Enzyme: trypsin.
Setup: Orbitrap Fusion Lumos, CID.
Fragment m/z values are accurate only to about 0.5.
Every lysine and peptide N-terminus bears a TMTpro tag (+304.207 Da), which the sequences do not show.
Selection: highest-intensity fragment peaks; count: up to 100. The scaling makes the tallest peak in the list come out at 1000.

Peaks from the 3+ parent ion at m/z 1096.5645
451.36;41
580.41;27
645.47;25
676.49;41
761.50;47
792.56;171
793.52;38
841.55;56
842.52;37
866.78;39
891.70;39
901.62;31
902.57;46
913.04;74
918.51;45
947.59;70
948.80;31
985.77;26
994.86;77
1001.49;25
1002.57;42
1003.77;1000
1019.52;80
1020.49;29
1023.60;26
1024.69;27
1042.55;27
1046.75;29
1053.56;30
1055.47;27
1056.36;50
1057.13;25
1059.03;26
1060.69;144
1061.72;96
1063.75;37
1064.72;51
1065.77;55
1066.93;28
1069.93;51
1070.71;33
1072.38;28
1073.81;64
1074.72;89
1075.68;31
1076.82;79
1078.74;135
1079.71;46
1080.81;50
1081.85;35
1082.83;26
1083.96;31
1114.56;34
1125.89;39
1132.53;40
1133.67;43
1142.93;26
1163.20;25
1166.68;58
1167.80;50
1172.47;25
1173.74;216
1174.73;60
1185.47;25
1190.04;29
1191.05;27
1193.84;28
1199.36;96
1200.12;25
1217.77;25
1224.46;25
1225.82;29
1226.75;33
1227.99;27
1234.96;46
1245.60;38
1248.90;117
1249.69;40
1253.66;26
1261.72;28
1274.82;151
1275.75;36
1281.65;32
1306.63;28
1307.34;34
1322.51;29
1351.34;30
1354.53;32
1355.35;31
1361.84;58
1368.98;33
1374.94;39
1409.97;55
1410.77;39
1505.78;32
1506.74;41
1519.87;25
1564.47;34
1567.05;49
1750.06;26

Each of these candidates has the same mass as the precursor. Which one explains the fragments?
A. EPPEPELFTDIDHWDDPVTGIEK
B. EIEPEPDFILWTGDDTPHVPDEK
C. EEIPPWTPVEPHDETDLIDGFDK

B, EIEPEPDFILWTGDDTPHVPDEK. b and y ions matched to peaks: 6 for A, 16 for B and 7 for C.

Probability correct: 90%
Matched peaks: 451.36 y1+; 580.41 y2+; 792.56 y4+; 793.52 y4+ 13C; 902.57 b5+; 1078.74 y16-H2O++; 1114.56 b7+; 1199.36 b18++; 1226.75 y8+; 1248.90 b19++; 1261.72 b8+